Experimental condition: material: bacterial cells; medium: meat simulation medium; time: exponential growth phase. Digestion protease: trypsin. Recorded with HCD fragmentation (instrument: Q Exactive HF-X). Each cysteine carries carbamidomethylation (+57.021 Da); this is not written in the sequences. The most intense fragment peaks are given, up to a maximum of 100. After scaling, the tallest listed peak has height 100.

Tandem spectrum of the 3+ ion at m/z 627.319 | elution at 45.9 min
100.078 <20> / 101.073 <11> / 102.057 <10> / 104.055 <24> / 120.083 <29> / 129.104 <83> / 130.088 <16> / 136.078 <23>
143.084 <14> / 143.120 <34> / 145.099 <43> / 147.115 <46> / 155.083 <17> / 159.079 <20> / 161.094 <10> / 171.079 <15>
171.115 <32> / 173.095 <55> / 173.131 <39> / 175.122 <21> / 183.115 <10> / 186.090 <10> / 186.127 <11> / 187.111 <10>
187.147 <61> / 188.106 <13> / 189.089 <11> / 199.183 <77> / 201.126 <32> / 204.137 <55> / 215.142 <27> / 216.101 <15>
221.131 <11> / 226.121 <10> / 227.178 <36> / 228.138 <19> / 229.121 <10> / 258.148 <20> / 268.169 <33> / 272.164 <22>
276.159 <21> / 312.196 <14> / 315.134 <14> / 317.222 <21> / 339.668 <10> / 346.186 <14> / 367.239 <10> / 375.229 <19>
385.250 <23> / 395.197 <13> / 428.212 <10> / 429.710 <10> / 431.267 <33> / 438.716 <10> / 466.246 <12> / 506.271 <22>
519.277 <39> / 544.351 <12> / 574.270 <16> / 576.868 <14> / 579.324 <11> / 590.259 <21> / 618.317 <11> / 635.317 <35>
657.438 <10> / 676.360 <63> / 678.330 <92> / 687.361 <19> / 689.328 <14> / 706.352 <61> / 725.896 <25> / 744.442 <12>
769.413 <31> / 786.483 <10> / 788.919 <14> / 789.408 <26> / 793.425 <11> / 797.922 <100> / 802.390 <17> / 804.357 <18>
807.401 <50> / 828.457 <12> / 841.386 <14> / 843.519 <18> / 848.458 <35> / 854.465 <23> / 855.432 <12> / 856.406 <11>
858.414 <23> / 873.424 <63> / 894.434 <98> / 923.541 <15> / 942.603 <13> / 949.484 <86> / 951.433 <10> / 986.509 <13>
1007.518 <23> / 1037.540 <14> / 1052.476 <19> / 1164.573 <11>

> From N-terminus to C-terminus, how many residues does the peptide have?
Length: 17 residues.

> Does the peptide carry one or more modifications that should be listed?
Yes. What should be reported: deamidation on N7.

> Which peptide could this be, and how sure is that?
MKANELN[Deamidated]ALSTAEMVEK
Confidence: 98%

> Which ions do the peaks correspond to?
y1 (147.115) | y2 (276.159) | y3 (375.229) | y4 (506.271) | y5 (635.317) | y6 (706.352) | y7 (807.401) | y8 (894.434) | y9 (1007.518) | b5 (574.270) | b6 (687.361) | b7 (802.390) | b8 (873.424) | b9 (986.509) | y1-H2O (129.104) | y1-NH3 (130.088) | y2-H2O (258.148) | y6-NH3 (689.328) | y7-H2O^2 (395.197) | y8-H2O^2 (438.716) | b8-H2O^2 (428.212) | b16-H2O^2 (858.414) | ALS internal (272.164) | ANE internal (315.134) | immonium E (102.057) | immonium M (104.055)

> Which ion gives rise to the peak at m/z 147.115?
At m/z 147.115 the ion is y1, which denotes the last residue (K), charge 1+.

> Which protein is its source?
Large ribosomal subunit protein uL29 (rpmC, A0AAW9K7R5, Carnobacterium maltaromaticum), residues 1 to 17.

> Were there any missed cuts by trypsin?
Yes: after K2 (1 in all).